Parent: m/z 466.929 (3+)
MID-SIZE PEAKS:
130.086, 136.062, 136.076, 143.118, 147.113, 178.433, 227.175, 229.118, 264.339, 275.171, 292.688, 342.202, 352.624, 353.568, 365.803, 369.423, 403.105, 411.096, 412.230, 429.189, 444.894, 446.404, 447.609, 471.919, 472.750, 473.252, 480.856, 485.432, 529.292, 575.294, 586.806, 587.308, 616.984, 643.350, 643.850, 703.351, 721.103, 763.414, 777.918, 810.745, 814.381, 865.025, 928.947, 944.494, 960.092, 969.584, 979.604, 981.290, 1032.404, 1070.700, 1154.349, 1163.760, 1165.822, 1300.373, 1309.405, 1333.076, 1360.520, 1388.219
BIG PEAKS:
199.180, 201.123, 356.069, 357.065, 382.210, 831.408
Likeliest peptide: LLDLLQQYHGAK
Confidence: 99%
Mods: none; Calculated monoisotopic mass: 1397.7667 Da; Intensity explained: 43%; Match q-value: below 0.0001; Protein: RNA helicase (CHLRE_12g539100v5, A0A2K3D5D3); Measured neutral mass: 1397.765 Da; Stretches of unproven order: G10-A11
Peak identities: {"y1-NH3": 130.086, "imm Y": 136.076, "y1": 147.113, "a2": 199.180, "y2-NH3": 201.123, "b2": 227.175, "y3": 275.171, "b3": 342.202, "y4": 412.230, "int(QYH)": 429.189, "y8++": 472.750, "y9++": 529.292, "y5": 575.294, "y10++": 586.806, "y10++ iso1": 587.308, "y11++": 643.350, "y11++ iso1": 643.850, "y6": 703.351, "y7-NH3": 814.381, "y7": 831.408, "y8": 944.494}

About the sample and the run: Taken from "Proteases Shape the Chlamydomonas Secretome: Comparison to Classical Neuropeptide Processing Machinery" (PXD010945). Species sampled: Chlamydomonas reinhardtii. Experimental condition: material: soluble secretome of mating gametes; extract: SDS-PAGE gel slice, tryptic digest. The proteins underwent trypsin digestion. The peptides were measured on Orbitrap Fusion.